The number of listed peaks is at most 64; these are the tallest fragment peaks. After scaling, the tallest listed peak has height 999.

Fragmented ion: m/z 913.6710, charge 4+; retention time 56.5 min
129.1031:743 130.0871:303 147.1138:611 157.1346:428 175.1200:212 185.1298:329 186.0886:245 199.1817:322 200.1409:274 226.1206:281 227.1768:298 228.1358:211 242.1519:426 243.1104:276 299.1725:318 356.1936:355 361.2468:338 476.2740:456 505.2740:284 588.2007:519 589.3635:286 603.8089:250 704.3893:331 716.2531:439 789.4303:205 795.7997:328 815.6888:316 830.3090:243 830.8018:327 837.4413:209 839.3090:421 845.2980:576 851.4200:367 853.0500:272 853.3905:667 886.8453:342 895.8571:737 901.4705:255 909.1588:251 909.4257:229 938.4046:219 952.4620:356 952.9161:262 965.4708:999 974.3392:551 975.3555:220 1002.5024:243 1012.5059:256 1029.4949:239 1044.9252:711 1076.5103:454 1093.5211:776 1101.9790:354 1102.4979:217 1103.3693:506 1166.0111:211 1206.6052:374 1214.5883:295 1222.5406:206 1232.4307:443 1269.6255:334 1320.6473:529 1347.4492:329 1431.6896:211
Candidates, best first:
1) MVDEDQEEEEDKDSILGQIQNLQNM[Oxidation]DLDTIK: probable, 90%
Modifications: oxidation on M25; Source protein: Complexin-4 (CPLX4, Q7Z7G2); Residues: 109-139; Organism: Homo sapiens
Fragment assignments:
mz,ion
129.1031,y1-18
130.0871,y1-17
147.1138,y1
299.1725,internal-LGQ
356.1936,internal-IQN
361.2468,y3
476.2740,y4
589.3635,y5
603.8089,y10(2+)
704.3893,y6
851.4200,y7
901.4705,y8-64
909.1588,precursor-18(4+)
909.4257,precursor-17(4+)
965.4708,y8
1076.5103,y9-17
1093.5211,y9
1102.4979,b19(2+)
1206.6052,y10
1320.6473,y11
1431.6896,y12-17

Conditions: Taxonomy: Homo sapiens. Cleavage enzyme: trypsin. The technique used to fragment the peptides was HCD.